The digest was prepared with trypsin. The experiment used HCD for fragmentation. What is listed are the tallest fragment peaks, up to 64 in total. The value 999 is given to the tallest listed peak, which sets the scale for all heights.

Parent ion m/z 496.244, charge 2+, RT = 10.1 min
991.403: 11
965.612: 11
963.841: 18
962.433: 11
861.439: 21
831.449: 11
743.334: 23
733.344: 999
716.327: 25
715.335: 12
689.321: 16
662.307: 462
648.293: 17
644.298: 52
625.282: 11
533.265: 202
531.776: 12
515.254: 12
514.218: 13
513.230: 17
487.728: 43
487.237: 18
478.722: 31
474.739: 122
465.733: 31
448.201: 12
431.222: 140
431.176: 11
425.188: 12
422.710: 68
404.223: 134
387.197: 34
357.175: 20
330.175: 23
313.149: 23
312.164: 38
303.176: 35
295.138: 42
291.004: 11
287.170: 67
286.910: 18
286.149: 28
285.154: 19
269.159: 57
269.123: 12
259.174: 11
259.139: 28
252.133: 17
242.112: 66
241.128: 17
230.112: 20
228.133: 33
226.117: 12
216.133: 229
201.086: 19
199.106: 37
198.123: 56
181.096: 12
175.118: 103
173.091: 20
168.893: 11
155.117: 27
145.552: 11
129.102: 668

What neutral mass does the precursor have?
Mass (neutral) 990.473 Da, computed as (m/z − 1.00728) × 2.

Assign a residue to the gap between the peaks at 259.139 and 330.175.
Taking the difference yields 71.036, in agreement with alanine (A), residue mass 71.037.

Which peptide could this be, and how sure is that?
  [Carbamyl]-SKAEETQR, confident, 99%

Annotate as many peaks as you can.
175.118: y1, 303.176: y2, 404.223: y3, 533.265: y4, 662.307: y5, 733.344: y6, 861.439: y7, 431.222: y7^2, 259.139: b2, 330.175: b3, 230.112: b4^2, 286.149: y2-NH3, 387.197: y3-NH3, 515.254: y4-H2O, 644.298: y5-H2O, 715.335: y6-H2O, 422.710: y7-NH3^2, 241.128: b2-H2O, 242.112: b2-NH3, 312.164: b3-H2O, 313.149: b3-NH3, 487.237: prec-H2O^2, 487.728: prec-NH3^2, 173.091: int(AE-CO), 201.086: int(AE), 431.176: int(AEET)

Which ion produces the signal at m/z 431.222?
m/z 431.222 is labelled y7^2, which refers to the last 7 residues (KAEETQR), charge 2+.

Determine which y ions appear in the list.
y1, y2, y3, y4, y5, y6 and y7.

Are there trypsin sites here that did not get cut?
The count is 1, after K2.